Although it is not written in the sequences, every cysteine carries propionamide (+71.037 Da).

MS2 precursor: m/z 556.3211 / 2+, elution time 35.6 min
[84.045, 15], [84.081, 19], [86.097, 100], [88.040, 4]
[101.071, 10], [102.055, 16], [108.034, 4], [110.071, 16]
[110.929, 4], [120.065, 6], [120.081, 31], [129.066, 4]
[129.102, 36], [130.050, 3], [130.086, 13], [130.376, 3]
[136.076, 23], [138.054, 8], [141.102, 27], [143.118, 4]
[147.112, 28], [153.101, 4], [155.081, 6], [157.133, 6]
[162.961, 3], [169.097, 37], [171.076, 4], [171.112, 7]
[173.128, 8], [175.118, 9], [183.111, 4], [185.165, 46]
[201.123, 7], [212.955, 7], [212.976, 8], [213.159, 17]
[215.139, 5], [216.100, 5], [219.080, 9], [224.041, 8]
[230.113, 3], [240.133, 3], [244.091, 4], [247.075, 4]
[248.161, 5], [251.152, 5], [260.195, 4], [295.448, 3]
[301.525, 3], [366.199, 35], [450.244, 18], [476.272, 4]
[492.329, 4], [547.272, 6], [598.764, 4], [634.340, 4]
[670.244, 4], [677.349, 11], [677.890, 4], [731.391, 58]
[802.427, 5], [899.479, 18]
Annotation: 84.05 is imm E-H2O, 84.08 is imm K-NH3, 86.10 is imm L/I, 102.06 is imm E, 129.10 is y1-H2O, 130.09 is y1-NH3, 141.10 is int PA-CO, 147.11 is y1, 155.08 is int PG, 169.10 is int PA, 173.13 is int SL-CO, 183.11 is int SL-H2O, 185.17 is a2, 201.12 is int SL, 213.16 is b2, 366.20 is y7²⁺, 450.24 is y9²⁺, 476.27 is y4, 634.34 is y6, 731.39 is y7, 802.43 is y8, 899.48 is y9
Assignment: VIPAPGTSLEK
Probability: 0.98
Monoisotopic mass: 1110.6285 Da; Bonds covered: 6 of 10; Measured neutral mass: 1110.628 Da

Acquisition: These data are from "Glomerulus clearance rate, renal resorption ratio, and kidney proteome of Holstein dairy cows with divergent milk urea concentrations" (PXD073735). Biological source: Bos taurus. Recorded for this sample: strain: German Holstein; material: kidney cortex and medulla; medium: total mixed ration, 15% crude protein. Protease used: trypsin. Which instrument? Q Exactive HF.